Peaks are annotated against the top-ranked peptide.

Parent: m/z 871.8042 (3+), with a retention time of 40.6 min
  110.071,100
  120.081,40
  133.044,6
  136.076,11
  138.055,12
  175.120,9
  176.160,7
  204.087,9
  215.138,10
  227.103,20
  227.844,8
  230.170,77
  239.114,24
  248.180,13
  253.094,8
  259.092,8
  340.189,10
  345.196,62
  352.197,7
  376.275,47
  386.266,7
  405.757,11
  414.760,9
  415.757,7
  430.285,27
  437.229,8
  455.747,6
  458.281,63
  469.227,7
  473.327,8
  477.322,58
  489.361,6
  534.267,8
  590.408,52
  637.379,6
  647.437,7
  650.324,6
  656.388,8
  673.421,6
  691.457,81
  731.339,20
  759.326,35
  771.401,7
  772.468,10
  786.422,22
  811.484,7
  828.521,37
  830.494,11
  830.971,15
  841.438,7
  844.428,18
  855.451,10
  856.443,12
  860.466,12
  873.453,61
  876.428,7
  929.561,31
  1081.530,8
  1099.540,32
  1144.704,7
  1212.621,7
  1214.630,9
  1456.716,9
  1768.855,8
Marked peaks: 376.275 y1 | 477.322 y2 | 590.408 y3 | 691.457 y4 | 828.521 y5 | 414.760 y5++ | 929.561 y6 | 345.196 b1 | 458.281 b2 | 786.422 b5 | 873.453 b6 | 1099.540 b8 | 1212.621 b9 | 811.484 y5-NH3 | 405.757 y5-H2O++ | 1081.530 b8-H2O | 1768.855 b14-NH3 | 430.285 a2 | 215.138 int. TL | 227.103 int. PE | 239.114 int. TH | 259.092 int. EE | 340.189 int. PEL | 352.197 int. LTH | 469.227 int. PELE | 110.071 imm(H) | 230.170 cleaved tag
Match: [+229.1629]-DIP[+15.9949]TNSPELEETLTHTITK[+229.1629] [65%]; alternatively other [35%]
Neutral mass: 2612.391 Da

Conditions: This sample is of Homo sapiens origin. Sample conditions: material: vitreous humor. Protease for the digest: trypsin. MS2 spectra: HCD, acquired on Orbitrap Exploris 480.